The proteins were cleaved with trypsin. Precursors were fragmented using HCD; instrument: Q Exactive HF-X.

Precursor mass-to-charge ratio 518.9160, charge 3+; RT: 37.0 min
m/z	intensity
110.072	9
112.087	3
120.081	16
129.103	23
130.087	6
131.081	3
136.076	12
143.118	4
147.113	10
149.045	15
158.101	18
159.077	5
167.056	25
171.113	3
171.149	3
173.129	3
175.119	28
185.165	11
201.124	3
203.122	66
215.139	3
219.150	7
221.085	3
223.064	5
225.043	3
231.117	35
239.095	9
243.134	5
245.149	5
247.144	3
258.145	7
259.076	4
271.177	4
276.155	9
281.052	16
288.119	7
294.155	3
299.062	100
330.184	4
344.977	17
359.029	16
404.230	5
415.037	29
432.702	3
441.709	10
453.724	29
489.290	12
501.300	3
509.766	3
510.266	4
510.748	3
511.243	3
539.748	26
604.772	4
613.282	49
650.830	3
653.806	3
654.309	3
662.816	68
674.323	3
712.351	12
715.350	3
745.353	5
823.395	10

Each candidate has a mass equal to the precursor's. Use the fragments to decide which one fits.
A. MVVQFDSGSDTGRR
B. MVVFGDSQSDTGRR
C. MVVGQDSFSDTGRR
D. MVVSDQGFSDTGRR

Final answer: B, MVVFGDSQSDTGRR. In terms of matched b and y ions, the counts are 8 for A, 11 for B, 8 for C and 8 for D.

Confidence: secure
Peak annotations: y12²⁺ 662.816; a2 203.122; y11²⁺ 613.282; b2 231.117; y8²⁺ 453.724; y1 175.119; y10²⁺ 539.748; F immonium 120.081; y13²⁺ 712.351; y4 489.290; internal-VF-CO 219.150; y4²⁺ 245.149; internal-TG 159.077; y11-NH3²⁺ 604.772; b3 330.184; y12-NH3²⁺ 654.309; internal-TG-CO 131.081; y9²⁺ 511.243; R-NH3 immonium 112.087; y6-NH3 674.323; internal-VF 247.144; y12-H2O²⁺ 653.806